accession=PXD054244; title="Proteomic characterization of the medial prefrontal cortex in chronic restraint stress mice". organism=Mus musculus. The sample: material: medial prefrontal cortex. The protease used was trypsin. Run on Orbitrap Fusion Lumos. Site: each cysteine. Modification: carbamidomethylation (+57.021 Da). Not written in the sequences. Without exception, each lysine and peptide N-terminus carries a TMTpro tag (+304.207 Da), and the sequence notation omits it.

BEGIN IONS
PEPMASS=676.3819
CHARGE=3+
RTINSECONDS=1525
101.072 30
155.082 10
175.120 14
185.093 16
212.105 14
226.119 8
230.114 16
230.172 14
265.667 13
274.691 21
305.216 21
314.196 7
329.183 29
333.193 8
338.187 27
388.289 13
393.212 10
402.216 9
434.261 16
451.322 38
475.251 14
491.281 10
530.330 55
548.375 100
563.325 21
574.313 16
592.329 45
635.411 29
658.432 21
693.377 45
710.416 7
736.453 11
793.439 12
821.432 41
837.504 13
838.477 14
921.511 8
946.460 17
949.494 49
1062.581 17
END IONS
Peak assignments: 451.322 = y1, 548.375 = y2, 274.691 = y2++, 635.411 = y3, 736.453 = y4, 837.504 = y5, 434.261 = b1, 491.281 = b2, 592.329 = b3, 693.377 = b4, 821.432 = b5, 949.494 = b6, 1062.581 = b7, 574.313 = b3-H2O, 793.439 = a5, 185.093 = internal-SP, 212.105 = internal-TQ-H2O, 230.114 = internal-TQ, 101.072 = Q immonium, 305.216 = intact tag
Suggested sequence: EGTTQQLQTTSPK - 0.99
Mods: only the fixed ones; Calculated monoisotopic mass: 2026.1192 Da; Cleavages seen: 12 of 12; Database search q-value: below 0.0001; Observed mass: 2026.124 Da